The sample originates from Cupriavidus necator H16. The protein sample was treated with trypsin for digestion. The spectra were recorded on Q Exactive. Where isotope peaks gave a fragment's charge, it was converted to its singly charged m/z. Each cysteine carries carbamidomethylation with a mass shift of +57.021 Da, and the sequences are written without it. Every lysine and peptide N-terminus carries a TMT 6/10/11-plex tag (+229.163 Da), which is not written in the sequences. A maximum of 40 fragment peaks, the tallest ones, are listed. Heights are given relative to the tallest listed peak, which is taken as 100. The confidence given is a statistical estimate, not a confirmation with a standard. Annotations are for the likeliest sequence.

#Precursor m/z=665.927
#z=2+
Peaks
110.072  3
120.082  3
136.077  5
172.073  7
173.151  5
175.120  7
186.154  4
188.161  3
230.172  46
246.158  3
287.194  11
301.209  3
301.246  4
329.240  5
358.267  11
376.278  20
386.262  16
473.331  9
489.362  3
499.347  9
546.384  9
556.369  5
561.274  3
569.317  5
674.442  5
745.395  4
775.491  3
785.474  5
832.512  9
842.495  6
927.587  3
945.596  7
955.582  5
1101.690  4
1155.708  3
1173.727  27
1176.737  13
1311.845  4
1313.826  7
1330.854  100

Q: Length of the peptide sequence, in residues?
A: The peptide has 9 residues.

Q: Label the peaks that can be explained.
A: 376.278 (y1 +K) | 489.362 (y2 +I) | 546.384 (y3 +G) | 674.442 (y4 +Q) | 775.491 (y5 +T) | 832.512 (y6 +G) | 945.596 (y7 +L) | 287.194 (b1 +G) | 386.262 (b2 +V) | 499.347 (b3 +L) | 556.369 (b4 +G) | 785.474 (b6 +TQ) | 842.495 (b7 +G) | 955.582 (b8 +I) | 927.587 (y7-H2O) | 358.267 (a2) | 1330.854 (parent) | 230.172 (intact tag)

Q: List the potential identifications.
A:
- GVLGTQGIK, 0.99

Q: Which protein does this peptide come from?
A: Glutathione peroxidase (H16_A3102, Q0K744), residues 116 to 124.

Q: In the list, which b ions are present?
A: b1, b2, b3, b4, b6, b7 and b8.